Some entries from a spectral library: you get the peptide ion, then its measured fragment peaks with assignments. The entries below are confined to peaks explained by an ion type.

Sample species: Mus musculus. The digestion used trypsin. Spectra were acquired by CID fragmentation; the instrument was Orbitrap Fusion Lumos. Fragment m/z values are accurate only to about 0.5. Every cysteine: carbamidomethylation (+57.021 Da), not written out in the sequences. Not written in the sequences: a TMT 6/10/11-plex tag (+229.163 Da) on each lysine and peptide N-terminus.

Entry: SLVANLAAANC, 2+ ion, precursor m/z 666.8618
	293.2 | 3779 [y2]
	347.1 | 907 [y3-17]
	364.1 | 1220 [y3]
	418.1 | 829 [y4-17]
	435.2 | 2478 [y4]
	489.2 | 1009 [y5-17]
	506.1 | 1525 [y5]
	529.3 | 1722 [b3]
	600.7 | 4470 [b4]
	602.3 | 1235 [y6-17]
	657.9 | 10000 [p-18^2]
	733.5 | 1587 [y7]
	827.5 | 4062 [b6]
	898.6 | 6392 [b7]
	969.5 | 4492 [b8]
	1040.6 | 8271 [b9]
	1154.7 | 1501 [b10]
Probability correct: 99%

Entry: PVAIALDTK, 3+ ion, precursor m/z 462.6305
	305.7 | 922 [b4^2]
	341.5 | 5181 [b5^2]
	353.3 | 297 [y4^2]
	376.4 | 2426 [y1]
	377.4 | 414 [y1 iso1]
	380.0 | 1638 [y5-18^2]
	398.1 | 5776 [b6^2]
	445.3 | 1323 [y6^2]
	456.9 | 10000 [p-18^3]
	477.4 | 1698 [y2]
	478.4 | 520 [y2 iso1]
	497.3 | 603 [b3]
	506.2 | 3760 [b8^2]
	574.3 | 4792 [y3-18]
	592.3 | 2279 [y3]
	593.3 | 656 [y3 iso1]
	610.4 | 2012 [b4]
	611.4 | 968 [b4 iso1]
	681.4 | 4932 [b5]
	682.4 | 1941 [b5 iso1]
	687.4 | 992 [y4-18]
	794.5 | 701 [b6]
	795.7 | 345 [b6 iso1]
Probability correct: 99%

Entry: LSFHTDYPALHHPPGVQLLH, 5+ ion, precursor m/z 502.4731
	156.0 | 1264 [y1]
	269.2 | 658 [y2]
	382.3 | 2462 [y3]
	431.0 | 5622 [y8^2]
	466.0 | 2474 [b6^2]
	492.3 | 1406 [y4-18]
	510.3 | 972 [y4]
	527.1 | 1590 [y14^3]
	547.5 | 5900 [b7^2]
	550.5 | 5410 [b12^3]
	568.0 | 1792 [y10^2]
	577.3 | 1063 [b3]
	599.2 | 1859 [y16^3]
	624.3 | 1581 [y11^2]
	631.6 | 3755 [b9^2]
	634.2 | 10000 [b15^3]
	659.9 | 767 [y12^2]
	667.3 | 8477 [b16^3]
	709.8 | 3730 [b17^3]
	747.6 | 3393 [b11-18^2 or b18^3]
	756.6 | 2387 [b11^2]
	825.1 | 920 [b12^2]
	860.4 | 765 [y8]
Probability correct: 99%

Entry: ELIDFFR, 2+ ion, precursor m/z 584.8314
	175.1 | 282 [y1]
	305.2 | 294 [y2-17]
	359.2 | 886 [b1]
	452.2 | 249 [y3-17]
	469.2 | 8794 [y3]
	470.2 | 757 [y3 iso1]
	472.2 | 1260 [b2]
	575.9 | 2461 [p-18^2]
	700.3 | 10000 [b4]
	701.4 | 739 [b4 iso1]
	810.4 | 901 [y6]
	847.3 | 1718 [b5]
	994.5 | 988 [b6]
Probability correct: 95%

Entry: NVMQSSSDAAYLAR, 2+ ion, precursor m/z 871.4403
	316.3 | 419 [a1]
	344.3 | 2123 [b1]
	415.5 | 1633 [a2]
	443.3 | 2194 [b2]
	557.4 | 738 [b3-17]
	574.3 | 2357 [b3]
	593.4 | 460 [y5]
	664.3 | 10000 [y6]
	665.4 | 517 [y6 iso1]
	674.3 | 546 [a4]
	702.4 | 2927 [b4]
	771.5 | 552 [b5-18]
	779.5 | 453 [y7]
	789.3 | 1196 [b5]
	862.7 | 6655 [p-18^2]
	953.5 | 1333 [y9]
	963.4 | 454 [b7]
	1040.5 | 2417 [y10]
	1061.4 | 486 [b8-17]
	1078.5 | 7524 [b8]
	1149.6 | 822 [b9]
	1151.5 | 981 [y11-17]
	1168.6 | 1921 [y11]
	1220.7 | 1936 [b10]
	1299.8 | 4998 [y12]
	1383.7 | 1240 [b11]
	1398.7 | 1631 [y13]
	1399.8 | 454 [y13 iso1]
	1496.9 | 1053 [b12]
	1567.9 | 1049 [b13]
Probability correct: 99%